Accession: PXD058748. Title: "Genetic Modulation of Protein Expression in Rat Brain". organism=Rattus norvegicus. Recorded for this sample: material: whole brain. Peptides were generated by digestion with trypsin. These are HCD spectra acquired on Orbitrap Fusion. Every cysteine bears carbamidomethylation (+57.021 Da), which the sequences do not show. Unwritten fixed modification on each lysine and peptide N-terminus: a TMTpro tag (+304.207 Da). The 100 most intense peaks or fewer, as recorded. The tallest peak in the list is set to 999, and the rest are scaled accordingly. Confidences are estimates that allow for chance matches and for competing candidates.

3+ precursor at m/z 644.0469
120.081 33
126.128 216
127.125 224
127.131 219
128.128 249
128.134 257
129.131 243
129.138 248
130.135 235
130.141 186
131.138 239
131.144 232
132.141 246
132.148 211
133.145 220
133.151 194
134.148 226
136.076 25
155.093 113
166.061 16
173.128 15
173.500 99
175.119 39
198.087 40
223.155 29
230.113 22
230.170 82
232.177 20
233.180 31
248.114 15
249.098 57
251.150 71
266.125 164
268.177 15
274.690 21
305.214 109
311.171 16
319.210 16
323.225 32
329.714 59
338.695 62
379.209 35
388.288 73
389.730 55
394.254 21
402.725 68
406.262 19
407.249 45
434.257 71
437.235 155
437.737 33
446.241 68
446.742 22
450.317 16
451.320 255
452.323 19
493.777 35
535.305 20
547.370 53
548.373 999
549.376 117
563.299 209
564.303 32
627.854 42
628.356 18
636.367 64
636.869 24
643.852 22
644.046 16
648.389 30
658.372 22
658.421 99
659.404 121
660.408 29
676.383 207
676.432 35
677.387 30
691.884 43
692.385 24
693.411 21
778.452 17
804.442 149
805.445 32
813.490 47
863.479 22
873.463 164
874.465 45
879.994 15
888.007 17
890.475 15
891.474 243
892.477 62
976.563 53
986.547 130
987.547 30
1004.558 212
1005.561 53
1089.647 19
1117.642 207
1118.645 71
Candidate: EELQSLLHQPK
Conf.: 0.99
Modified residues: only the fixed ones
Precursor mass error: +0.4 ppm
Explained intensity: 84%
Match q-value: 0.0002
Protein match: Pre-B-cell leukemia transcription factor-interacting protein 1 (Pbxip1, A2VD12)
Position in protein: 290-300
Protein's organism: Rattus norvegicus
Neutral mass: 1929.119 Da
Order not fixed by the main ion series: none
Ions assigned: y1 (451.320), y2 (548.373), y2++ (274.690), y3 (676.432), y4 (813.490), y4++ (407.249), b1 (434.257), b2 (563.299), b3 (676.383), b4 (804.442), b5 (891.474), b6 (1004.558), b7 (1117.642), b8++ (627.854), b9++ (691.884), y3-H2O (658.421), y3-NH3 (659.404), b3-H2O (658.372), b5-H2O (873.463), b6-H2O (986.547), a1 (406.262), a2 (535.305), a3 (648.389), a5 (863.479), a6 (976.563), a7 (1089.647), precursor+++ (644.046), internal LH-CO (223.155), internal LH (251.150), internal HQ (266.125), internal LHQ (379.209), intact tag (305.214), reporter ion (126.128), reporter ion (127.125), reporter ion (127.131), reporter ion (128.128), reporter ion (128.134), reporter ion (129.131), reporter ion (129.138), reporter ion (130.135), reporter ion (130.141), reporter ion (131.138), reporter ion (131.144), reporter ion (132.141), reporter ion (132.148), reporter ion (133.145), reporter ion (133.151), reporter ion (134.148), y1 13C (452.323), y2 13C (549.376), b2 13C (564.303), b8++ 13C (628.356), y3-NH3 13C (660.408), b3 13C (677.387), b9++ 13C (692.385), b4 13C (805.445), b5-H2O 13C (874.465), b5 13C (892.477), b6-H2O 13C (987.547), b6 13C (1005.561), b7 13C (1118.645)